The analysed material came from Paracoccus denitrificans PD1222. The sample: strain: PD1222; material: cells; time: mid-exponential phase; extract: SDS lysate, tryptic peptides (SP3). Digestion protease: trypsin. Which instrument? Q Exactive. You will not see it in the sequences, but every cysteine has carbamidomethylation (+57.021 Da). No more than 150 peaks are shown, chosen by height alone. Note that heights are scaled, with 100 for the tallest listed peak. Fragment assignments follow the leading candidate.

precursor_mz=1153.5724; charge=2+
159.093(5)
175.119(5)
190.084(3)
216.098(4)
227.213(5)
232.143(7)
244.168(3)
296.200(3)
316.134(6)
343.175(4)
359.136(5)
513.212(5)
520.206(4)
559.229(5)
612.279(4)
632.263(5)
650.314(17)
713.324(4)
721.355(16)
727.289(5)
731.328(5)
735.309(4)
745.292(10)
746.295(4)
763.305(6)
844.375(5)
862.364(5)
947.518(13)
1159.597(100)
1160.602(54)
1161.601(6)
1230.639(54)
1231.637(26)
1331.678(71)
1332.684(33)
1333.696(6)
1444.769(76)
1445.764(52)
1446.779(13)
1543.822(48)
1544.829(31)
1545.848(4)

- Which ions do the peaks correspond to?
  1159.60 -> y11 | 1444.77 -> y14 | 1331.68 -> y13 | 1160.60 -> y11 iso1 | 1230.64 -> y12 | 1445.76 -> y14 iso1 | 1543.82 -> y15 | 1332.68 -> y13 iso1 | 1544.83 -> y15 iso1 | 1231.64 -> y12 iso1 | 650.31 -> y6 | 721.36 -> y7 | 1446.78 -> y14 iso2 | 947.52 -> y9 | 745.29 -> b7-H2O | 232.14 -> y2 | 763.31 -> b7 | 316.13 -> b3-H2O | 1161.60 -> y11 iso2 | 1333.70 -> y13 iso2 | 159.09 -> imm W | 844.38 -> b8-H2O | 359.14 -> int(DGW) | 175.12 -> y1 | 559.23 -> b6-H2O | 862.36 -> b8 | 735.31 -> a7 | 746.30 -> b7-H2O iso1 | 343.18 -> y3-H2O | 520.21 -> b5

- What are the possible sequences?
  MTTADGWVLTAPDLLASTTEGR, probability 99%

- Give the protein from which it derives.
  Lipopolysaccharide export system protein LptC (Pden_2607, A1B5A0), residues 125 to 146.